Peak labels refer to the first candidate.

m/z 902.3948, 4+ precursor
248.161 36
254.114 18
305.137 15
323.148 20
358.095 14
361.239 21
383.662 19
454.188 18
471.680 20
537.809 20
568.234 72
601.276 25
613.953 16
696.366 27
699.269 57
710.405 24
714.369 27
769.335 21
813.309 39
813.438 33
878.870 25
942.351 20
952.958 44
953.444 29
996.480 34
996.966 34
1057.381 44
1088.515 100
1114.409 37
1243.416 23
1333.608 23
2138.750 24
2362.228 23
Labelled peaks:
  248.161 y2
  361.239 y3
  710.405 y6
  952.958 y17 2+
  996.480 y18 2+
  1088.515 y20 2+
  323.148 b3
  454.188 b4
  568.234 b5
  699.269 b6
  813.309 b7
  942.351 b8
  471.680 b8 2+
  1057.381 b9
  1114.409 b10
  305.137 b3-H2O
Best candidate: HANMNMNEDGESTPSSPSEEHTATDNIAFMITK
Estimated probability: 0.90
Elemental formula: C147H228N42O58S3
Theoretical neutral mass: 3605.5345 Da
Error: +4.3 ppm
Share of listed intensity explained: 60%
Bond coverage: 14 of 32
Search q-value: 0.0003
Order taken from the database: H1-N3, E11-T13, P14-S15, P17-I27, A28-M30, T32-K33

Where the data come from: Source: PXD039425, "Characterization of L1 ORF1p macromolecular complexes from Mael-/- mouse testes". The sample was taken from Mus musculus. Anti-ORF1p antibody on Dynabeads M-270 Epoxy, testis extracts; beads dissolved in SDS/DTT, in-solution trypsin digestion, desalting; nanoLC (UltiMate 3000, PicoFrit C18, 3-36% acetonitrile) on Q Exactive; Proteome Discoverer SEQUEST, PSM counts. Recorded for this sample: strain: C57BL/6; material: testis extract; genotype: Mael knockout; time: 3 months of age; treatment: anti-ORF1p immunoprecipitation; rnase treatment: none. Peptides were generated by digestion with trypsin. MS/MS on Q Exactive, fragmentation by HCD.